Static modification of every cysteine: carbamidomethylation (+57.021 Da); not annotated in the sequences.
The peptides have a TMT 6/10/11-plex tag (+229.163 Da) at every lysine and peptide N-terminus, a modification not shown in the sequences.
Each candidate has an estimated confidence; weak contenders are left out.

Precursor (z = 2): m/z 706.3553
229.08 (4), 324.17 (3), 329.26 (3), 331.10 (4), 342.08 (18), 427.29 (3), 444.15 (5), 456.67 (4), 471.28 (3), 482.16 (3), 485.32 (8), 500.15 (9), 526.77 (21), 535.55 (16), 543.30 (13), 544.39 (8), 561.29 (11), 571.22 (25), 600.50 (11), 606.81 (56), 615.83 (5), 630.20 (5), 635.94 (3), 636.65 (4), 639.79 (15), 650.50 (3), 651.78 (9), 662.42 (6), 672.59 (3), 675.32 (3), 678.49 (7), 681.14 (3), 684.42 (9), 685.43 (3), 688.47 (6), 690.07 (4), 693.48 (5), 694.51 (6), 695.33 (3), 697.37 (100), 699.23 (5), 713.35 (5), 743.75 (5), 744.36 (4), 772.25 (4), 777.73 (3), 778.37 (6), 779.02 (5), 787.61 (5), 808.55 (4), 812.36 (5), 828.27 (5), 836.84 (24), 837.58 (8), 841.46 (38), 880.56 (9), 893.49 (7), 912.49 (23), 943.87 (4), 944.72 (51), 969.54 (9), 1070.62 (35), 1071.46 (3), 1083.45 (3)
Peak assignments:
y2 +CY	342.08
y4 +GT	500.15
y5 +A	571.22
y6 +Q	699.23
y7 +L	812.36
y10 +AAE	1083.45
b1 +V	329.26
b3 +AA	471.28
b4 +E	600.50
b5 +L	713.35
b6 +Q	841.46
b7 +A	912.49
b8 +G	969.54
b9 +T	1070.62
y2-H2O	324.17
y4-H2O	482.16
prec-H2O^2	697.37
b9+i	1071.46
Ranked matches:
  VAAELQAGTCY - confident
Monoisotopic mass: 1410.7016 Da | Mass error: -3.9 ppm | Explained intensity: 43% | Bond coverage: 8 of 10 | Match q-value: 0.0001 | Protein match: 4-trimethylaminobutyraldehyde dehydrogenase (Aldh9a1, Q9JLJ3) | Position in protein: 434-444 | Protein's organism: Rattus norvegicus | Residues whose order the peaks leave open: C10-Y11

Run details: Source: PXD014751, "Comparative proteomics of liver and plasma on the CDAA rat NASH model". Sample organism: Rattus norvegicus. Recorded for this sample: strain: Han Wistar (RjHan:WI); time: 12 weeks on diet; diet: CDAA and CSAA animals mixed in one TMT plex. Protein digestion was performed with trypsin. The instrument was Orbitrap Fusion Lumos, and the fragmentation method was CID. Fragment masses are of low resolution, good to about 0.5 m/z.